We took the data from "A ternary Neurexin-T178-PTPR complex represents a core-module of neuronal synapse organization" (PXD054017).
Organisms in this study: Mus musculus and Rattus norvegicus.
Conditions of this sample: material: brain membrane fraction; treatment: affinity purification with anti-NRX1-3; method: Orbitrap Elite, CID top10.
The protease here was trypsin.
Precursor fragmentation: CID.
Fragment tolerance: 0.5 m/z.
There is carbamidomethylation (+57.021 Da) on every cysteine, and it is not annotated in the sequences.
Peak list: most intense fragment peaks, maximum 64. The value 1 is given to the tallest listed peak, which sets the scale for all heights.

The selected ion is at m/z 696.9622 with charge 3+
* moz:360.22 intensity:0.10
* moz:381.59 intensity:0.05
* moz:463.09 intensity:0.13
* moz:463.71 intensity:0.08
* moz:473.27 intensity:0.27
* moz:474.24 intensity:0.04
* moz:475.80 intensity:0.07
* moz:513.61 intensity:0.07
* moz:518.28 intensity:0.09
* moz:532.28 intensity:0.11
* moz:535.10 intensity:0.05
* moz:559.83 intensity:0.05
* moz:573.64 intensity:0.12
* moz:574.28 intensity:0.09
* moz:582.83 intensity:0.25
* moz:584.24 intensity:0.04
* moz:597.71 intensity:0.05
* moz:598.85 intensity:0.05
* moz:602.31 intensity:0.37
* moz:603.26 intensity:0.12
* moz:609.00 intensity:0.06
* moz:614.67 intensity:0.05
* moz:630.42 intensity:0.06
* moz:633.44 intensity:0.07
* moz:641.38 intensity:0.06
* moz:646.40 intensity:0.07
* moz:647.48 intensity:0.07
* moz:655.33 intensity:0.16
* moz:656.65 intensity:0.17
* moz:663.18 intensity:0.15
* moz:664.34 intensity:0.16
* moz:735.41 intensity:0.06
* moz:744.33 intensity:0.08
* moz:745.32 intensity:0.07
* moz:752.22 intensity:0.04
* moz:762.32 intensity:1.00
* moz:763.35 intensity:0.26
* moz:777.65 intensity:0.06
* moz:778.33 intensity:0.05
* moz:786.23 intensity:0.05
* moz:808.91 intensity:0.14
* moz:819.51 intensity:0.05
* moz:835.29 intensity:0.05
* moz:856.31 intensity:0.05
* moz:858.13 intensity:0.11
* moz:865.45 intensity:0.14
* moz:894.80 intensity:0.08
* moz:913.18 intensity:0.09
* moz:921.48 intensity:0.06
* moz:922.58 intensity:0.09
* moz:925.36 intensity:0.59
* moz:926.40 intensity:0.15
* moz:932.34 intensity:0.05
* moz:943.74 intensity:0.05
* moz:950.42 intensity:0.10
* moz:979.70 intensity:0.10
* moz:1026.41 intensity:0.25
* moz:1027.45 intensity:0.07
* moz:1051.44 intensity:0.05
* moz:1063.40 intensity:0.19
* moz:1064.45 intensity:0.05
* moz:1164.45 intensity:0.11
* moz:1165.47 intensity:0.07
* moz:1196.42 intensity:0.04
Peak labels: [(360.22, "y3"), (473.27, "y4"), (602.31, "y5"), (762.32, "y6"), (925.36, "y7"), (1026.41, "y8"), (656.65, "y11 2+"), (858.13, "y14 2+"), (979.70, "y16 2+"), (535.10, "b4"), (663.18, "b5"), (778.33, "b6"), (835.29, "b7"), (950.42, "b8"), (475.80, "b8 2+"), (1063.40, "b9"), (532.28, "b9 2+"), (1164.45, "b10"), (582.83, "b10 2+"), (664.34, "b11 2+"), (808.91, "b13 2+"), (865.45, "b14 2+"), (922.58, "b15 2+"), (584.24, "y5-H2O"), (932.34, "b8-H2O"), (573.64, "b10-H2O 2+"), (655.33, "b11-H2O 2+"), (744.33, "b12 2+ or y6-H2O"), (474.24, "y4 isotope"), (603.26, "y5 isotope"), (763.35, "y6 isotope"), (926.40, "y7 isotope"), (1027.45, "y8 isotope"), (1064.45, "b9 isotope"), (1165.47, "b10 isotope")]
Suggested sequence: MDQCKDGDITYCELNAR [99%]
Mods: only the fixed ones
Mass error: -3.0 ppm
Matched intensity: 76%
Bond coverage: 14 of 16
Observed mass: 2087.865 Da
Termini: one end was not made by the enzyme
Order not fixed by the main ion series: D2-Q3, A16-R17